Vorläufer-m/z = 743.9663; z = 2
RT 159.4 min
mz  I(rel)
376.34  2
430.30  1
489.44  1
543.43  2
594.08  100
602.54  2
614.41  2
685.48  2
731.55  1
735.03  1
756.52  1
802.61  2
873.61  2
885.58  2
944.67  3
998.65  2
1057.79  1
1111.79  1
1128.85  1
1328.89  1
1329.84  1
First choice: [+229.1629]-EALAAAELLK[+229.1629] (high, 99%)
Modified residues: a TMT 6/10/11-plex tag on the N-terminus and a TMT 6/10/11-plex tag on K10
Formula: C62[13C]8H121N13[15N]2O19
Calculated monoisotopic mass: 1485.9172 Da
Error: +0.6 ppm
Explained intensity: 17%
Bonds covered: 8 of 9
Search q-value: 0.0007
Protein: Transketolase (TKT, P29401)
Precursor neutral mass: 1485.918 Da
Specificity: one end was not made by the enzyme
Order not shown by the fragments: E1-A2
Assigned peaks:
- y1 +K[+229.1629], 376.34
- y2 +L, 489.44
- y3 +L, 602.54
- y4 +E, 731.55
- y6 +AA, 873.61
- y7 +A, 944.67
- b2 +[+229.1629]-EA, 430.30
- b3 +L, 543.43
- b4 +A, 614.41
- b5 +A, 685.48
- b6 +A, 756.52
- b7 +E, 885.58
- b8 +L, 998.65

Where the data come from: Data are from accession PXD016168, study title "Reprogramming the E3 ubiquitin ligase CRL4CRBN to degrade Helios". Species of origin: Homo sapiens. The proteins had been digested by trypsin. Acquisition: CID on Orbitrap Fusion Lumos. The fragment scans are low resolution (about ±0.5 m/z).